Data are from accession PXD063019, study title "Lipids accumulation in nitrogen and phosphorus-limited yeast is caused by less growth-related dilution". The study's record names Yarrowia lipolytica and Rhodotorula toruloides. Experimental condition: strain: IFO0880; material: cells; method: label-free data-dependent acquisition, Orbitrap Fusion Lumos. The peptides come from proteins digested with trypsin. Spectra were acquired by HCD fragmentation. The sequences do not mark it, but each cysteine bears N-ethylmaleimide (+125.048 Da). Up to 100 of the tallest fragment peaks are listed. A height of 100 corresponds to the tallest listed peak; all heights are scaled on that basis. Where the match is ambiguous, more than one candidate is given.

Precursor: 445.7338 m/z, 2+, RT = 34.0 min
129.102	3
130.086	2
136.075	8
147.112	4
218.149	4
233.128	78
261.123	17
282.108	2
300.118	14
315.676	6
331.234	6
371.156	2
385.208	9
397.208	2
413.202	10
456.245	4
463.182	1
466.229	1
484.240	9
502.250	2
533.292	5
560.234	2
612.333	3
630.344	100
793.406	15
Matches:
* PYPSDIAK (80%)
* PYPSDLAK (20%)
Peak identities (top candidate):
| m/z | ion |
|---|---|
| 630.344 | y6 |
| 233.128 | a2 |
| 261.123 | b2 |
| 793.406 | y7 |
| 300.118 | PSD internal |
| 413.202 | PSDI internal |
| 484.240 | PSDIA internal |
| 136.075 | Y immonium |
| 315.676 | y6²⁺ |
| 331.234 | y3 |
| 533.292 | y5 |
| 218.149 | y2 |
| 147.112 | y1 |
| 612.333 | y6-H2O |
| 129.102 | y1-H2O |
| 130.086 | y1-NH3 |
| 397.208 | y7²⁺ |
| 282.108 | PSD-H2O internal |
| 560.234 | b5 |
| 463.182 | YPSD internal |